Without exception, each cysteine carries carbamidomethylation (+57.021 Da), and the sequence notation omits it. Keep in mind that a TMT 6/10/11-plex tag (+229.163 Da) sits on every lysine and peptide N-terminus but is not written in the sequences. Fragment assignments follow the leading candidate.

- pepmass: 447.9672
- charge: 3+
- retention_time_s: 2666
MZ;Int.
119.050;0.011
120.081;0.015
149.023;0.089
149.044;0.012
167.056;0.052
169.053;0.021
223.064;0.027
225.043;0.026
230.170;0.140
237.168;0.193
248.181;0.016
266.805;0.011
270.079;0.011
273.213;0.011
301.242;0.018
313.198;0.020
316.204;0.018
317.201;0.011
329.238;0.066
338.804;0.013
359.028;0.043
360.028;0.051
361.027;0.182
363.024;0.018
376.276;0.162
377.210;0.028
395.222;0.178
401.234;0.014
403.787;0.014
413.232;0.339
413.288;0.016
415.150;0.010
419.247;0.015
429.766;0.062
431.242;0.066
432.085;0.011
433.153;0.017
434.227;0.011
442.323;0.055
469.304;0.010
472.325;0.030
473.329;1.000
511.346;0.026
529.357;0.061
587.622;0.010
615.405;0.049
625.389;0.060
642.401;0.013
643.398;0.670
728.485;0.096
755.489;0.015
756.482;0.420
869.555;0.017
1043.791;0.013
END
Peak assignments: 230.17 is whole tag | 237.17 is y2++ | 301.24 is a1 | 329.24 is b1 | 376.28 is y1 | 473.33 is y2 | 615.41 is a4 | 625.39 is b4-H2O | 643.40 is b4 | 728.49 is a5 | 756.48 is b5
Putative peptide: VNISLLPK
P(correct): 90%
Modifications: only the fixed ones; Formula: C57[13C]8H114N12[15N]2O15; Mass error: +0.0 ppm; Backbone bonds with an ion: 5 of 7; Protein's organism: Mus musculus; Neutral mass: 1340.880 Da; Order not shown by the fragments: N2-S4

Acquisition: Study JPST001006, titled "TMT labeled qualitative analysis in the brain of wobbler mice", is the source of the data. Origin (species): Mus musculus. Conditions of this sample: material: brain; tmt mix: wobbler and wild type; fraction: 12. Digestion of the proteins employed trypsin. Spectrometer: Q Exactive.